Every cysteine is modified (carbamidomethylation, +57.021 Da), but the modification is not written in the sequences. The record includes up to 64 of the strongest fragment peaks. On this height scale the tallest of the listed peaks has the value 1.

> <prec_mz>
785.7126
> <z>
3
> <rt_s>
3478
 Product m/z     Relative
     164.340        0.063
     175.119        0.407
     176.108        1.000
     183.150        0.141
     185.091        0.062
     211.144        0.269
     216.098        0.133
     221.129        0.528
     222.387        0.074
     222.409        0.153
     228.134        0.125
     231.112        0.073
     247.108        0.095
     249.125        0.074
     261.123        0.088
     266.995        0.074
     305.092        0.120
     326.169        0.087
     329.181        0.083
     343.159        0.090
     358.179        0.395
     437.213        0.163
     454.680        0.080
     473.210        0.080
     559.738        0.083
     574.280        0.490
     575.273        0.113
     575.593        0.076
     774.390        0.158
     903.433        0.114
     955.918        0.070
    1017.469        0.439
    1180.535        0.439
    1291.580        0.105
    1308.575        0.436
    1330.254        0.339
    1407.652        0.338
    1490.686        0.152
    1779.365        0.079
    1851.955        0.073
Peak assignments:
175.119: y1+
437.213: y3+
574.280: y4+
774.390: y6+
903.433: y7+
1017.469: y8+
1180.535: y9+
1308.575: y10+
1407.652: y11+
249.125: b2+
1291.580: y10-NH3+
231.112: b2-H2O+
221.129: a2+
183.150: int PL-CO
211.144: int PL
216.098: int TGG
228.134: int VQ
326.169: int LDP
329.181: int TGGL
343.159: int GGLD
358.179: int PLM(ox)
Peptide call: FTGGLDPLM(ox)VQYNESIHFDR
Est. probability: 99%
Modified residues: oxidation on M9
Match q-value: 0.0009
Source protein: argininosuccinate lyase (SMACR_03590, A0A8S9A7M6)
Residues: 17-36
Residues the ladder does not order: F1-T2, G3-M9, S15-I16, F18-D19

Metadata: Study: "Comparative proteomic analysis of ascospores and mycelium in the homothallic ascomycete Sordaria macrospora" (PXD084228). Source organism: Sordaria macrospora. Experimental condition: genotype: wild type; medium: SWG medium. For digestion, trypsin was used. How were the spectra acquired? On Q Exactive HF, using HCD.